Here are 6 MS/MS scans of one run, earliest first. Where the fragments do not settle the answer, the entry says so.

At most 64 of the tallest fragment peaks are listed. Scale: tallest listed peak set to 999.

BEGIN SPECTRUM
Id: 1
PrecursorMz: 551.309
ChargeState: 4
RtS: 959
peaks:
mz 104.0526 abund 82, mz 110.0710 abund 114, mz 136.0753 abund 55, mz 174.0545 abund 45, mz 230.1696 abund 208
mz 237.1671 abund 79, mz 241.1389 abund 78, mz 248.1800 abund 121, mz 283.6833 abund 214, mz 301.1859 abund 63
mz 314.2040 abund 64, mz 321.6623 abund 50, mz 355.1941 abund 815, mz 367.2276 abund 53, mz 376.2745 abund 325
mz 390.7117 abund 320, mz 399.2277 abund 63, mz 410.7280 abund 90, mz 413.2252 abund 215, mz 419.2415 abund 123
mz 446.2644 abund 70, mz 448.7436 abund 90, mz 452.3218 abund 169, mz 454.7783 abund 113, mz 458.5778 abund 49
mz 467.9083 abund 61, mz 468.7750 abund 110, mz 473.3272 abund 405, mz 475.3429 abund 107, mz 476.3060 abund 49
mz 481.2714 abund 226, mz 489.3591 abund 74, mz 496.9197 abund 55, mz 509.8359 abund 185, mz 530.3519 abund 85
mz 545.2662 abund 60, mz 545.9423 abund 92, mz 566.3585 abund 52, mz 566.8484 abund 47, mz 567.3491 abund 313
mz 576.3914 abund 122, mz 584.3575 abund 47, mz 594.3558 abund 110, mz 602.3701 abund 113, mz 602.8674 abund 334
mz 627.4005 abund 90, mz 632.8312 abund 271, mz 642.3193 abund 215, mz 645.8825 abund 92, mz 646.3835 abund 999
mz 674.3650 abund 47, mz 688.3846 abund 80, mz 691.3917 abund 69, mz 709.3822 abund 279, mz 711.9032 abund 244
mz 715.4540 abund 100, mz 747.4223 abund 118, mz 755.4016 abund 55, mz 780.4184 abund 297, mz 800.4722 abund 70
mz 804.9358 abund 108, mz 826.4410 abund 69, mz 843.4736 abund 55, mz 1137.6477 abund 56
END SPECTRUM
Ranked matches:
#1 (+229.16)-HGGIDAMSADD(+57.02)LK(+229.16)K(+229.16)	45%
Interpreted peaks: 376.2745: y1; 509.8359: y4²⁺; 567.3491: y5²⁺; 602.8674: y6²⁺; 646.3835: y7²⁺; 711.9032: y8²⁺; 747.4223: y9²⁺; 804.9358: y10²⁺; 367.2276: b1; 481.2714: b3; 241.1389: b3²⁺; 594.3558: b4; 709.3822: b5; 355.1941: b5²⁺; 780.4184: b6; 390.7117: b6²⁺; 566.3585: a4; 104.0526: imm. M; 110.0710: imm. H; 230.1696: tag ion

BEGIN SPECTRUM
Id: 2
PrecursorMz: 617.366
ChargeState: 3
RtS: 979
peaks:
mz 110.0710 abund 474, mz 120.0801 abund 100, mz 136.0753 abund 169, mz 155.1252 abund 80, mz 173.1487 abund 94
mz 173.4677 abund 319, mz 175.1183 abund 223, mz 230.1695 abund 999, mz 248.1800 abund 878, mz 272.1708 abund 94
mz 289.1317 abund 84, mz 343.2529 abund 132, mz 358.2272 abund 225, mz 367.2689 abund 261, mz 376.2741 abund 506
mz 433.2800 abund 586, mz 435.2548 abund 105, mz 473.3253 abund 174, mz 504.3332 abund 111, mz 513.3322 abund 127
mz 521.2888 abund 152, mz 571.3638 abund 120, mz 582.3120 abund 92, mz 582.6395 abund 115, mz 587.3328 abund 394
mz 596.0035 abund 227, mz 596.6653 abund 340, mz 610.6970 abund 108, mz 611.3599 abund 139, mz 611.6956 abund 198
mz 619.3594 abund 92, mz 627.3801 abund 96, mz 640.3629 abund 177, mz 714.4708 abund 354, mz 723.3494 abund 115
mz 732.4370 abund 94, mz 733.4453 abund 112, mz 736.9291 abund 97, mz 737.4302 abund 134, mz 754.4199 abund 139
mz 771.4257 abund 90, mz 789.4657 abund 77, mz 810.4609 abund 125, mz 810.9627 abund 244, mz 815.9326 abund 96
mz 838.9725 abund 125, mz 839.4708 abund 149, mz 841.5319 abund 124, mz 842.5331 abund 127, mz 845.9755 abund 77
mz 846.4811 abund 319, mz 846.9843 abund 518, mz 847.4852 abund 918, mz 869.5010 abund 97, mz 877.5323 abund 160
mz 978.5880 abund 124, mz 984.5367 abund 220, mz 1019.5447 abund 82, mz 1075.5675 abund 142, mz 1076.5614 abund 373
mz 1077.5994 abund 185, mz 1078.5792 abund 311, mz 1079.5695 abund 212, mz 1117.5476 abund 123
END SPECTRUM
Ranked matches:
#1 (+229.16)-FHLLEDHK(+229.16)VPR via the M+1 peak	50%
Interpreted peaks: 175.1183: y1; 272.1708: y2; 433.2800: y5²⁺; 736.9291: y10²⁺; 627.3801: b3; 869.5010: b5; 435.2548: b5²⁺; 984.5367: b6; 789.4657: b9²⁺; 611.3599: precursor-NH3³⁺; 110.0710: imm. H; 120.0801: imm. F; 230.1695: tag ion; 611.6956: precursor-NH3³⁺ 13C; 737.4302: y10²⁺ 13C

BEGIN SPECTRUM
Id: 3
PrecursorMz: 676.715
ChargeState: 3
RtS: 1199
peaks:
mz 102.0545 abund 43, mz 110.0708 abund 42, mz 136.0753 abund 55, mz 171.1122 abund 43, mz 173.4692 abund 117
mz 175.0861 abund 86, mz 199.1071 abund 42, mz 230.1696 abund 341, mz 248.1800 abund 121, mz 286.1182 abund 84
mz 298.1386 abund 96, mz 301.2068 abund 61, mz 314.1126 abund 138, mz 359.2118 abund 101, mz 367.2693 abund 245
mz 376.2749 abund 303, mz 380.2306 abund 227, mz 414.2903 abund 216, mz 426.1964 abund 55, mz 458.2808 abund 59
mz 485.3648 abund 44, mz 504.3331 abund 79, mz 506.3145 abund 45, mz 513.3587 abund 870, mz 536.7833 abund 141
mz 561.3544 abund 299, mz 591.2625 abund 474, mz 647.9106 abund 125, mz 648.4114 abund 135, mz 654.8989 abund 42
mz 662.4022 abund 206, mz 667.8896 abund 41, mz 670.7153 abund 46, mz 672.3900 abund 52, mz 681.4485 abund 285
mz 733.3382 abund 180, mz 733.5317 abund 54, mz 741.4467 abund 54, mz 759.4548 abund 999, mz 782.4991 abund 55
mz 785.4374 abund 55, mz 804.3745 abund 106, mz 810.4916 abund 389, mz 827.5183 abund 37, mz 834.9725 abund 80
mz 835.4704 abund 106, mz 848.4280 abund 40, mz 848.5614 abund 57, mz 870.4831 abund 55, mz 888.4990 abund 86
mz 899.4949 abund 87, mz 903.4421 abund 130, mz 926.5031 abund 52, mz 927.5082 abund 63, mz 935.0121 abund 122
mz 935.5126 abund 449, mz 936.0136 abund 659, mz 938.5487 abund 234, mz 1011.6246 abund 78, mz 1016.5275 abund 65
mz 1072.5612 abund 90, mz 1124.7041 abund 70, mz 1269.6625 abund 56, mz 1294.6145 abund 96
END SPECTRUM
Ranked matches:
#1 (+229.16)-EVC(+57.02)DAVLYDK(+229.16)K(+229.16) via the M+1 peak	90%
Interpreted peaks: 376.2749: y1; 733.5317: y2; 367.2693: y2²⁺; 848.5614: y3; 1011.6246: y4; 506.3145: y4²⁺; 1124.7041: y5; 647.9106: y7²⁺; 785.4374: y9²⁺; 834.9725: y10²⁺; 359.2118: b1; 458.2808: b2; 733.3382: b4; 804.3745: b5; 903.4421: b6; 1016.5275: b7; 1294.6145: b9; 670.7153: precursor-NH3³⁺; 102.0545: imm. E; 136.0753: imm. Y; 230.1696: tag ion; 648.4114: y7²⁺ 13C; 835.4704: y10²⁺ 13C

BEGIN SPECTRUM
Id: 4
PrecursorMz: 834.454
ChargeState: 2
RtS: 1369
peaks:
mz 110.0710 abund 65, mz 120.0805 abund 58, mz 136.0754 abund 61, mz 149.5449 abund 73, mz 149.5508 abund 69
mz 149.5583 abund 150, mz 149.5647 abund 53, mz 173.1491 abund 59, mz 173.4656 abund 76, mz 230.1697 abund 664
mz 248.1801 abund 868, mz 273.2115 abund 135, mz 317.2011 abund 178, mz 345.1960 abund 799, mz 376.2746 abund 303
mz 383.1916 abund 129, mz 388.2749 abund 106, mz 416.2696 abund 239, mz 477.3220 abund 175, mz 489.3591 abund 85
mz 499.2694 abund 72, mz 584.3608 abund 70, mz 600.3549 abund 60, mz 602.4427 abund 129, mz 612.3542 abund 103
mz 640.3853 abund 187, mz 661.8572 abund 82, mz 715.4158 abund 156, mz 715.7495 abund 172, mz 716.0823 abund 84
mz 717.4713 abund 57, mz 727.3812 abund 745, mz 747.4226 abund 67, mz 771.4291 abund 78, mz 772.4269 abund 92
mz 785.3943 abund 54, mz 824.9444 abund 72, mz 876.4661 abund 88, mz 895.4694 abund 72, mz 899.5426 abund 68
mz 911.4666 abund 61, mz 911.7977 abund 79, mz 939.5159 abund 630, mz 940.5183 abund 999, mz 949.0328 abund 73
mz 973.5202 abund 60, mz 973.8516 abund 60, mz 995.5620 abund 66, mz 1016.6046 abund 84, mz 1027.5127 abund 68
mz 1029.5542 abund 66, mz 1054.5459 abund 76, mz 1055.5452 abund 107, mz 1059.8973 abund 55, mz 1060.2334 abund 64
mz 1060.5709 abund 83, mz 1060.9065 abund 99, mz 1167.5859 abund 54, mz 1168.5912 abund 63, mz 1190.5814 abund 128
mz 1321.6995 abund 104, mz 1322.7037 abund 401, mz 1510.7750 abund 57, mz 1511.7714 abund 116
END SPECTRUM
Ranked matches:
#1 (+229.16)-DPGLDPAMYTK(+229.16) via the M+2 peak	99%
Interpreted peaks: 376.2746: y1; 477.3220: y2; 640.3853: y3; 771.4291: y4; 939.5159: y6; 1054.5459: y7; 1321.6995: y10; 345.1960: b1; 499.2694: b3; 612.3542: b4; 727.3812: b5; 895.4694: b7; 317.2011: a1; 584.3608: a4; 383.1916: int(PGLD); 136.0754: imm. Y; 230.1697: tag ion; 772.4269: y4 13C; 940.5183: y6 13C; 1055.5452: y7 13C; 1322.7037: y10 13C

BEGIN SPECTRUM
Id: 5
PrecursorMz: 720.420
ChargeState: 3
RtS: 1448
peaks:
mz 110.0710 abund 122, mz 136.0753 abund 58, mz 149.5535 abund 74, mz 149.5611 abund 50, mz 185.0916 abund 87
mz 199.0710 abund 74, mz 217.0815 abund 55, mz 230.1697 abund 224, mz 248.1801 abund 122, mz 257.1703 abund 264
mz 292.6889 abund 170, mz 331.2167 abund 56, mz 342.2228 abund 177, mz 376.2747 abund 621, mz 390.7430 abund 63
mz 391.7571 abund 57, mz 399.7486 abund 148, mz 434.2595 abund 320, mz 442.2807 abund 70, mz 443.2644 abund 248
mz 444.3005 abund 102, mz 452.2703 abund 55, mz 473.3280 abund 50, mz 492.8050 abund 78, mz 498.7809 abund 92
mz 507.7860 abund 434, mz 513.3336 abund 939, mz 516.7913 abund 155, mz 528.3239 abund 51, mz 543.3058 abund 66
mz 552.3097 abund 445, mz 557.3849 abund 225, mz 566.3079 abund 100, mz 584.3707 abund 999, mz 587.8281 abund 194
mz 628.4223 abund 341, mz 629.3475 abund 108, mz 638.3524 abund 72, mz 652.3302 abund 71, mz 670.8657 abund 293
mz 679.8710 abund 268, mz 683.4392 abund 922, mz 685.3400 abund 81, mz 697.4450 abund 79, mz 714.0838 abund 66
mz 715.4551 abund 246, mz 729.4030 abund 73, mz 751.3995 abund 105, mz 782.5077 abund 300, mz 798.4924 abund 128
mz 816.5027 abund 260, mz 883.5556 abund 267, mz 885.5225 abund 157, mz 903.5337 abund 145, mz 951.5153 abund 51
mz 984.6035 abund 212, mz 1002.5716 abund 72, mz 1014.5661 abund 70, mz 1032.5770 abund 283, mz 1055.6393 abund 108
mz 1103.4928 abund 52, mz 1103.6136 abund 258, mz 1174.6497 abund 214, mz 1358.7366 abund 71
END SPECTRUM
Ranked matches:
#1 (+229.16)-TLLASTSEAATTVVAHK(+229.16) via the M+1 peak	99%
Interpreted peaks: 376.2747: y1; 513.3336: y2; 257.1703: y2²⁺; 584.3707: y3; 292.6889: y3²⁺; 683.4392: y4; 342.2228: y4²⁺; 782.5077: y5; 391.7571: y5²⁺; 883.5556: y6; 442.2807: y6²⁺; 984.6035: y7; 492.8050: y7²⁺; 1055.6393: y8; 528.3239: y8²⁺; 331.2167: b1; 444.3005: b2; 557.3849: b3; 628.4223: b4; 715.4551: b5; 816.5027: b6; 903.5337: b7; 1032.5770: b8; 1103.6136: b9; 1174.6497: b10; 697.4450: b5-H2O; 798.4924: b6-H2O; 885.5225: b7-H2O; 1014.5661: b8-H2O; 1358.7366: b12-H2O; 714.0838: precursor-H2O³⁺; 199.0710: int(SE-H2O); 217.0815: int(SE); 110.0710: imm. H; 230.1697: tag ion

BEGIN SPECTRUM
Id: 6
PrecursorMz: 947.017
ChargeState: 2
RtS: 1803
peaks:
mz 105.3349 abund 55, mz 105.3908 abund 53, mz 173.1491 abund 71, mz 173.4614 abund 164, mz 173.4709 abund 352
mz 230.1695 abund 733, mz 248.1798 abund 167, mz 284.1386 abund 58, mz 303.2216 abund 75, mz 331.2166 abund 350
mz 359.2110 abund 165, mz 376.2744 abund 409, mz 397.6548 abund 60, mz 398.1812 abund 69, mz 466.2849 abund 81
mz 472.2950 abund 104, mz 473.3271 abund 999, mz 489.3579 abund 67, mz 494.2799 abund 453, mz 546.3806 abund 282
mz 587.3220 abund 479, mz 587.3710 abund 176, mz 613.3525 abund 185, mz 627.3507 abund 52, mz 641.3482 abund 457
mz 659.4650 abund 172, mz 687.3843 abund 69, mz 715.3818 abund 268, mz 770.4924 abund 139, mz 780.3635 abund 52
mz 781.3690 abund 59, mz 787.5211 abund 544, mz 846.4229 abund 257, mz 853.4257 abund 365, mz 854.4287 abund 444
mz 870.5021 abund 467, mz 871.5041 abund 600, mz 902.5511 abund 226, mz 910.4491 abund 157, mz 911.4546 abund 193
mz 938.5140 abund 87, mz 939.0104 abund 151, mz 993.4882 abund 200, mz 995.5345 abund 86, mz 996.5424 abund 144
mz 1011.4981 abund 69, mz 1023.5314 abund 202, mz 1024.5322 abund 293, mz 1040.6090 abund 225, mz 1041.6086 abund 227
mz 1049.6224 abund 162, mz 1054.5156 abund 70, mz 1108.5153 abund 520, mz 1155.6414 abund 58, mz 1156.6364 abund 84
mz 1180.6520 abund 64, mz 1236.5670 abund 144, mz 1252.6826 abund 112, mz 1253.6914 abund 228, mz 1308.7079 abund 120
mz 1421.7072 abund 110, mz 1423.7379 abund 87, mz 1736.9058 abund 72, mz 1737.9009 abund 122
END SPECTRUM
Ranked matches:
#1 (+229.16)-TYFPN(+0.98)GIPWNPK(+229.16)	99%
Interpreted peaks: 376.2744: y1; 473.3271: y2; 587.3710: y3; 870.5021: y5; 1040.6090: y7; 1155.6414: y8; 1252.6826: y9; 331.2166: b1; 494.2799: b2; 641.3482: b3; 853.4257: b5; 910.4491: b6; 1023.5314: b7; 303.2216: a1; 466.2849: a2; 613.3525: a3; 995.5345: a7; 398.1812: int(PWN); 230.1695: tag ion; 1041.6086: y7 13C

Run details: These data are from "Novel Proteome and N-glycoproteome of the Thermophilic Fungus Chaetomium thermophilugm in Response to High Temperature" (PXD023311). The sample material stems from Thermochaetoides thermophila. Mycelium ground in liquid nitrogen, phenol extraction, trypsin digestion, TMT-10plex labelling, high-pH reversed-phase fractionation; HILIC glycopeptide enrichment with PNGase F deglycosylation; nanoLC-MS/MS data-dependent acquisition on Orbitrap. The peptides come from proteins digested with trypsin. MS2 spectra: HCD, acquired on Q Exactive Plus.